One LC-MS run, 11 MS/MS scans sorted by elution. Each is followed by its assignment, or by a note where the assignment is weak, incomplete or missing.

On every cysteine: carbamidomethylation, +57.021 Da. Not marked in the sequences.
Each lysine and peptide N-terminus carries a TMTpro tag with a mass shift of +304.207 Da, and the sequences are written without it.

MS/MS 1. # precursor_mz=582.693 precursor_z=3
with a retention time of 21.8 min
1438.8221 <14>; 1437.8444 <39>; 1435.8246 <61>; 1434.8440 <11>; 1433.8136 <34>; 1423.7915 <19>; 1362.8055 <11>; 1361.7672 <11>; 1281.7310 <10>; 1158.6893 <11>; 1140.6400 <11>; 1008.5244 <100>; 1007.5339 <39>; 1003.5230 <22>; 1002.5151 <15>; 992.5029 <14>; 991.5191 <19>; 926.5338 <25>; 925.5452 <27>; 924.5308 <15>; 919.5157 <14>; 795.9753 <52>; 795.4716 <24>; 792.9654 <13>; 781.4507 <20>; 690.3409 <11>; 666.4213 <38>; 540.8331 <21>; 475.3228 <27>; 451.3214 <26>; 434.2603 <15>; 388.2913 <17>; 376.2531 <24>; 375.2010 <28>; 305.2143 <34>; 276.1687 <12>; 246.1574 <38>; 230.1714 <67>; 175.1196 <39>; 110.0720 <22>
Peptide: EKVDSQK - 90%
Cleavages seen: 4 of 6 | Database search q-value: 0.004 | Source protein: Leucine-rich PPR motif-containing protein, mitochondrial (Lrpprc, Q6PB66) | Organism: Mus musculus | Residues the ladder does not order: K2-V3, S5-Q6
Labelled peaks: y1+ at 451.32; y3+ at 666.42; y4+ at 781.45; b1+ at 434.26; b4++ at 540.83; tag ion at 305.21

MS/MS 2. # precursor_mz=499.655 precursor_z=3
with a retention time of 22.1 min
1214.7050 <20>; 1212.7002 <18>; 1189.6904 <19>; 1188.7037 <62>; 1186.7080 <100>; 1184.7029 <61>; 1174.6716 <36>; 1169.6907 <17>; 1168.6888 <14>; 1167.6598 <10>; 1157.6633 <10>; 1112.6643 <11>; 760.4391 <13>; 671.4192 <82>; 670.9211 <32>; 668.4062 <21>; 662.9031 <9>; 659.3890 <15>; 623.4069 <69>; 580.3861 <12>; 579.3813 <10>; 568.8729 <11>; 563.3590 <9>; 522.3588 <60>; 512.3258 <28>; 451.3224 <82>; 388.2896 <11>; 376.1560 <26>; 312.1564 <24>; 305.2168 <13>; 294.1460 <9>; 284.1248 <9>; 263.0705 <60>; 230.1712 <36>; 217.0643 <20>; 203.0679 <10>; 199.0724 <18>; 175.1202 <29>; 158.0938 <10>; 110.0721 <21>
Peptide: KTGQLVSR - 90%
Cleavages seen: 5 of 7 | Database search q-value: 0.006 | Source protein: Mitochondrial potassium channel ATP-binding subunit (Abcb8, Q9CXJ4) | Organism: Mus musculus | Residues the ladder does not order: G3-Q4, V6-S7
Labelled peaks: y1+ at 175.12; y6+ at 659.39; y7+ at 760.44; b4++ at 512.33; b5++ at 568.87; y1-NH3+ at 158.09; tag ion at 305.22

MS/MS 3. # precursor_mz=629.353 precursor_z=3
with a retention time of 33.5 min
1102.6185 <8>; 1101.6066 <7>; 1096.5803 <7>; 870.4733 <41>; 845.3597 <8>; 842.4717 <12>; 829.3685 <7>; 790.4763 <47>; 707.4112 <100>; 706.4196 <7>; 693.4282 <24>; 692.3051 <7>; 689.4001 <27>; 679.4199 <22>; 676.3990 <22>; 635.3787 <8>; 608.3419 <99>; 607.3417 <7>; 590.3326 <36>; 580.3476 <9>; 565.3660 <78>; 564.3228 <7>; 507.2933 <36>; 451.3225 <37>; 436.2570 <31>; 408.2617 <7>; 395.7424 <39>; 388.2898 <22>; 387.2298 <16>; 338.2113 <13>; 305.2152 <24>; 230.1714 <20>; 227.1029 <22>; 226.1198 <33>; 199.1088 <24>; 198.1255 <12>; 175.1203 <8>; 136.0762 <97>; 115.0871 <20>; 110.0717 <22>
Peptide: MATVYPEPQNK - 99%
Cleavages seen: 9 of 10 | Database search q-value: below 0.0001 | Source protein: NADP-dependent malic enzyme (Me1, P06801) | Organism: Mus musculus | Residues the ladder does not order: P6-E7
Labelled peaks: y1+ at 451.32; y2+ at 565.37; y3+ at 693.43; y4+ at 790.48; y4++ at 395.74; b1+ at 436.26; b2+ at 507.29; b3+ at 608.34; b4+ at 707.41; b5+ at 870.47; b7+ at 1096.58; y3-NH3+ at 676.40; y4-NH3++ at 387.23; b3-H2O+ at 590.33; b4-H2O+ at 689.40; a1+ at 408.26; a3+ at 580.35; a4+ at 679.42; int. PQ-CO at 198.13; int. PE-CO at 199.11; int. PQ at 226.12; int. PE at 227.10; imm(Y) at 136.08; tag ion at 305.22

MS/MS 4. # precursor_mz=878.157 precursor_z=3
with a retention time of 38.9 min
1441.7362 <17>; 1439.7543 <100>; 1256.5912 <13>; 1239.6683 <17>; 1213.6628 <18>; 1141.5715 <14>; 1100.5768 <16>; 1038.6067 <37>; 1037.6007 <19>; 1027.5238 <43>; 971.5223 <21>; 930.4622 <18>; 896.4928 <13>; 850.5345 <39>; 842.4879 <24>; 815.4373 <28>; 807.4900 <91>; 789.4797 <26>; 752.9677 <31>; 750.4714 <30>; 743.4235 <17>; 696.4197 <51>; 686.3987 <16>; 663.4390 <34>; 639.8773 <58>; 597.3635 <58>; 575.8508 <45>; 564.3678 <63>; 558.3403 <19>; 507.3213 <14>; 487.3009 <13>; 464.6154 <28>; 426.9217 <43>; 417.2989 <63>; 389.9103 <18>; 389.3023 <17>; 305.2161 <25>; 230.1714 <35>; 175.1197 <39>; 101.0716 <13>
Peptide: IKNNDPELEEVNLNNIR - 90%
Cleavages seen: 7 of 16 | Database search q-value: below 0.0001 | Source protein: Tropomodulin-1 (Tmod1, P49813) | Organism: Mus musculus | Residues the ladder does not order: I1-D5, P6-E7, N12-I16
Labelled peaks: y1+ at 175.12; y6+ at 743.42; y7+ at 842.49; y8+ at 971.52; y9+ at 1100.58; y10+ at 1213.66; y12+ at 1439.75; b5++ at 597.36; tag ion at 305.22

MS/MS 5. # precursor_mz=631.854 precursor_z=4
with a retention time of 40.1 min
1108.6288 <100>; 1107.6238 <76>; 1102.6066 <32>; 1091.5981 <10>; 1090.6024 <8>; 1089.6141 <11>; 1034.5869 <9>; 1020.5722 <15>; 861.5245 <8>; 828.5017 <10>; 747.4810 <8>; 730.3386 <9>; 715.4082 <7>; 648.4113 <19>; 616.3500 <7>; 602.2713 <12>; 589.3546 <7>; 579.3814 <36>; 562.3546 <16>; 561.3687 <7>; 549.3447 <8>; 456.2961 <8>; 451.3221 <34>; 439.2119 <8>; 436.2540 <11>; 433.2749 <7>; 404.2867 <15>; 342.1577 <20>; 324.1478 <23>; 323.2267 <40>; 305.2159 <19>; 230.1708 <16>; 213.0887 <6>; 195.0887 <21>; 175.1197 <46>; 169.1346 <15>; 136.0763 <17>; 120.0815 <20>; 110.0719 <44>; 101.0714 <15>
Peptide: HGFPYQPTALAFDPVQK - 60%
Labelled peaks: y1+ at 451.32; y2+ at 579.38; y7+ at 1108.63; y2-H2O+ at 561.37; y2-NH3+ at 562.35; y6-NH3+ at 1020.57; y7-H2O+ at 1090.60; y7-NH3+ at 1091.60; imm(Q) at 101.07; imm(H) at 110.07; imm(F) at 120.08; imm(Y) at 136.08; tag ion at 305.22

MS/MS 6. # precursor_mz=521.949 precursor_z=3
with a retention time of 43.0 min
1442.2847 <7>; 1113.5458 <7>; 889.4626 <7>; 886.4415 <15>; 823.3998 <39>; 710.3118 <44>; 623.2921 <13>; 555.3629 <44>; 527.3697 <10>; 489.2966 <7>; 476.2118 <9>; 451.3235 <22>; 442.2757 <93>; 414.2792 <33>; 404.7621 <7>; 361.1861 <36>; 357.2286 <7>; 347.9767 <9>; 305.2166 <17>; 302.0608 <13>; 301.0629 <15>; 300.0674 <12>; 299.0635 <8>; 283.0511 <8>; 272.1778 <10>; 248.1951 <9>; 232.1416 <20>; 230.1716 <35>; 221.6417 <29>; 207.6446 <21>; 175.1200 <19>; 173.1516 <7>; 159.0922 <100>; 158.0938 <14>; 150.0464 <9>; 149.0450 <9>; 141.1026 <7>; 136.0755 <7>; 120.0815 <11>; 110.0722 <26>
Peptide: HLWLSFDEGR - 99%
Cleavages seen: 8 of 9 | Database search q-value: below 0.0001 | Source protein: VPS10 domain-containing receptor SorCS1 (Sorcs1, Q9JLC4) | Organism: Mus musculus | Residues the ladder does not order: S5-F6
Labelled peaks: y1+ at 175.12; y2+ at 232.14; y3+ at 361.19; y4+ at 476.21; y6+ at 710.31; y7+ at 823.40; b1+ at 442.28; b1++ at 221.64; b2+ at 555.36; y1-NH3+ at 158.09; a1+ at 414.28; a2+ at 527.37; imm(H) at 110.07; imm(F) at 120.08; imm(W) at 159.09; tag ion at 305.22

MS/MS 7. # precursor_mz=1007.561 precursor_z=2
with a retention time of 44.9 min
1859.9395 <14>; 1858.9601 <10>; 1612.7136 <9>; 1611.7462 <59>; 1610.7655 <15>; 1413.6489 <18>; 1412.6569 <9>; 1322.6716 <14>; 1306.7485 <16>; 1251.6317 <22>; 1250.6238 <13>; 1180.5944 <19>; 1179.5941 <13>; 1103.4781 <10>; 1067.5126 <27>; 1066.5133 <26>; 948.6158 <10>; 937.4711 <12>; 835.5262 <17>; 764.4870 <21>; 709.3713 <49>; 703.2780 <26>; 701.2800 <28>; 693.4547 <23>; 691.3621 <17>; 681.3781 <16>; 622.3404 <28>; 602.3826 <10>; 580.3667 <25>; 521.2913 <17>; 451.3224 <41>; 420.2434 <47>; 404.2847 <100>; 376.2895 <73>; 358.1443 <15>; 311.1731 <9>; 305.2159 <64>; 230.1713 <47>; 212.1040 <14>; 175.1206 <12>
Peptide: DTTSPMELAALEK - 99%
Cleavages seen: 11 of 12 | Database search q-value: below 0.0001 | Source protein: Phosphofurin acidic cluster sorting protein 1 (Pacs1, Q8K212) | Organism: Mus musculus | Residues the ladder does not order: P5-M6
Labelled peaks: y1+ at 451.32; y2+ at 580.37; y3+ at 693.45; y4+ at 764.49; y5+ at 835.53; y6+ at 948.62; b1+ at 420.24; b2+ at 521.29; b3+ at 622.34; b4+ at 709.37; b6+ at 937.47; b7+ at 1066.51; b8+ at 1179.59; b9+ at 1250.62; b4-H2O+ at 691.36; a4+ at 681.38; int. PME at 358.14; tag ion at 305.22; b7+ M+1 at 1067.51; b8+ M+1 at 1180.59

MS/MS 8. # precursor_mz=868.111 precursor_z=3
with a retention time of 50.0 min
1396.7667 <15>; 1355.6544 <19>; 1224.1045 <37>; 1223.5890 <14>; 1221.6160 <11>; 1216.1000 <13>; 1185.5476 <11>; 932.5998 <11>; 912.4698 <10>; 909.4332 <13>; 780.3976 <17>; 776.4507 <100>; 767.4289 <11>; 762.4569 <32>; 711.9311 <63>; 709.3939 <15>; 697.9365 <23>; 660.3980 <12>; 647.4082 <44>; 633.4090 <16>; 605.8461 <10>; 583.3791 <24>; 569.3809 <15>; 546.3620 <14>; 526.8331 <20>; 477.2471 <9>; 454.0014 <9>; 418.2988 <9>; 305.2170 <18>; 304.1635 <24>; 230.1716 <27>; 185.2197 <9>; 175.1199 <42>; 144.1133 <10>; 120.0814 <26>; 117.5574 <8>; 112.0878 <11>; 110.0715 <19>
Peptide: QLPFRGDEGIFEESFIEER - 90%
Cleavages seen: 7 of 18 | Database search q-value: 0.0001 | Source protein: Sorting nexin 12 (Snx12, Q3V2H3) | Organism: Mus musculus | Residues the ladder does not order: Q1-L2, P3-E8, G9-I10, F11-E12, S14-E17
Labelled peaks: y1+ at 175.12; y2+ at 304.16; y6+ at 780.40; y7+ at 909.43; y9+ at 1185.55; y11+ at 1355.65; b2+ at 546.36; b10++ at 709.39; imm(R-NH3) at 112.09; imm(F) at 120.08; tag ion at 305.22

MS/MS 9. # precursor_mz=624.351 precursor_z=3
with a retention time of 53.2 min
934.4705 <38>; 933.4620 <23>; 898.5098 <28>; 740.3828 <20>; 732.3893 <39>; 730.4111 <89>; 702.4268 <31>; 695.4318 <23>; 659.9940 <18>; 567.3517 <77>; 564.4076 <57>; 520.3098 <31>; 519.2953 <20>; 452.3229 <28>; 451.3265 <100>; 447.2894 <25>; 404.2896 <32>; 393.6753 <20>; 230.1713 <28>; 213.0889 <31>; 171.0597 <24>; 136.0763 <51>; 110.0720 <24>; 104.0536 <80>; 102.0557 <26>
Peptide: VYYVSEMMLK - 99%
Cleavages seen: 6 of 9 | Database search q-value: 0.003 | Source protein: 60S ribosome subunit biogenesis protein NIP7 homolog (Nip7, Q9CXK8) | Organism: Mus musculus | Residues the ladder does not order: V4-M7
Labelled peaks: y1+ at 451.33; y2+ at 564.41; y3+ at 695.43; b1+ at 404.29; b2+ at 567.35; b3+ at 730.41; b5-H2O+ at 898.51; a3+ at 702.43; imm(E) at 102.06; imm(M) at 104.05; imm(Y) at 136.08

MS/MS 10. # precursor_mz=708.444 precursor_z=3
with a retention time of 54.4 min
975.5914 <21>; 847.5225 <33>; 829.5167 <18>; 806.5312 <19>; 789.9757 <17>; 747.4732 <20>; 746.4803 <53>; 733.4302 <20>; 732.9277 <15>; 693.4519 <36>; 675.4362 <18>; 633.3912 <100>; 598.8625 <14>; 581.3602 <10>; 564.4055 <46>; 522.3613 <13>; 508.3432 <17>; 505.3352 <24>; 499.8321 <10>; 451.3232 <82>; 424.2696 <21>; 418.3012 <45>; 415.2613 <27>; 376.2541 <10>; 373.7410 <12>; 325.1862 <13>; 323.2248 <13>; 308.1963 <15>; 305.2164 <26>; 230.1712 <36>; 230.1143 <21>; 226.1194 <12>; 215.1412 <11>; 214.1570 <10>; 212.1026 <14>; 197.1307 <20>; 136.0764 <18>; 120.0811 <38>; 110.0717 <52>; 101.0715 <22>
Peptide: ISQLTQLTQLELK - 90%
Cleavages seen: 10 of 12 | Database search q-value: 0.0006 | Source protein: Volume-regulated anion channel subunit LRRC8D (Lrrc8d, Q8BGR2) | Organism: Mus musculus | Residues the ladder does not order: L7-Q9
Labelled peaks: y1+ at 451.32; y2+ at 564.41; y3+ at 693.45; y4+ at 806.53; b1+ at 418.30; b2+ at 505.34; b3+ at 633.39; b4+ at 746.48; b5+ at 847.52; b6+ at 975.59; y3-H2O+ at 675.44; b5-H2O+ at 829.52; int. LT-H2O at 197.13; int. TQ-H2O at 212.10; int. LT at 215.14; int. TQ at 230.11; imm(Q) at 101.07; tag ion at 305.22

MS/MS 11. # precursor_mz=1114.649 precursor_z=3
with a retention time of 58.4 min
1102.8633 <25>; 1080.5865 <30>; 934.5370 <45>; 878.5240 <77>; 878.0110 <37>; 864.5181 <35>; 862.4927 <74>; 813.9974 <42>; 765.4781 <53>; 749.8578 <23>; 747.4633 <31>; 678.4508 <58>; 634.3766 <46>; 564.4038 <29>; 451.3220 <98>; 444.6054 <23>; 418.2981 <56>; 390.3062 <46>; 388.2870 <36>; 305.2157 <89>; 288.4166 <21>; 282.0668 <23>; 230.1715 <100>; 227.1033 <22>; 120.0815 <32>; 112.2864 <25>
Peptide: ISELDAFLKEPALNEANLSNLK - 90%
Cleavages seen: 10 of 21 | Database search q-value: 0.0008 | Source protein: Proteasome activator complex subunit 1 (Psme1, P97371) | Organism: Mus musculus | Residues the ladder does not order: S2-E3, A6-F7, L8-E10, P11-L18
Labelled peaks: y1+ at 451.32; y2+ at 564.40; y3+ at 678.45; y4+ at 765.48; b1+ at 418.30; b3+ at 634.38; b4+ at 747.46; b5+ at 862.49; b7+ at 1080.59; b10++ at 878.01; a1+ at 390.31; int. EP at 227.10; imm(F) at 120.08; tag ion at 305.22

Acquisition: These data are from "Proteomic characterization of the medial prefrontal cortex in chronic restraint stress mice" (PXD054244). The sample was taken from Mus musculus. Sample details: material: medial prefrontal cortex. Enzyme: trypsin. What were the spectra measured on? Orbitrap Fusion Lumos.